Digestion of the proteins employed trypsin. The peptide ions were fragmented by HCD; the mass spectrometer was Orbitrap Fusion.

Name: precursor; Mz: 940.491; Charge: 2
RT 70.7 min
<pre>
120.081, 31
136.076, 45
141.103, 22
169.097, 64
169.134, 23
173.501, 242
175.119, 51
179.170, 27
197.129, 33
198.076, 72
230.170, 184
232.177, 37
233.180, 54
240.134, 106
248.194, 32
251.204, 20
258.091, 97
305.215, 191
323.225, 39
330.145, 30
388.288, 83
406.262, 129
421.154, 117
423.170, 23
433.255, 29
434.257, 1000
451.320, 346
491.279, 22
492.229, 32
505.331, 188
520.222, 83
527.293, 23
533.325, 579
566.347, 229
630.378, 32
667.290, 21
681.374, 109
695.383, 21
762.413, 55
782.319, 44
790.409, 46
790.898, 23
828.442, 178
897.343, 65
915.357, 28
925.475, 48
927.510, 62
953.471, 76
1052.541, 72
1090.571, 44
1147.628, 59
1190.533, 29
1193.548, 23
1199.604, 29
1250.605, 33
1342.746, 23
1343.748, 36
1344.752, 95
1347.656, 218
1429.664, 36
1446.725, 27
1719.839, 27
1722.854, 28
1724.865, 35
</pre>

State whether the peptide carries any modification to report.
Yes. On the peptide: a TMTpro tag on the N-terminus, carbamidomethylation on C4 and a TMTpro tag on K10.

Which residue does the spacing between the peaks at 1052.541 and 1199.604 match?
Measured gap 147.063 versus residue mass 147.068: a match to phenylalanine (F).

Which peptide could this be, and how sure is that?
  (tmtpro)-EVPC(cam)YVFDDK(tmtpro), very high, 99%

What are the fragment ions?
b1 = 434.257, b2 = 533.325, y1 = 451.320, y2 = 566.347, y8 = 1347.656, tag ion = 305.215, a2 = 505.331, y4 = 828.442, a1 = 406.262, int. PC(cam)Y = 421.154, y3 = 681.374, int. PC(cam) = 258.091, int. VPC(cam)Y = 520.222, b5 = 953.471, b6 = 1052.541, y5 = 927.510, a4 = 762.413, a5 = 925.475, b4 = 790.409, immonium Y = 136.076, y6 = 1090.571, int. PC(cam)YVFD = 782.319, b9 = 1429.664, y7 = 1250.605, int. VP = 197.129, b3 = 630.378, immonium F = 120.081, b7 = 1199.604, y9 = 1446.725, int. C(cam)YV = 423.170, int. VP-CO = 169.134, int. PC(cam)YVF = 667.290

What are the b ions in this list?
b1, b2, b3, b4, b5, b6, b7 and b9.

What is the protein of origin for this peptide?
Cation-independent mannose-6-phosphate receptor (Igf2r, G3V824), residues 164 to 173.

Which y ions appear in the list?
y1, y2, y3, y4, y5, y6, y7, y8 and y9.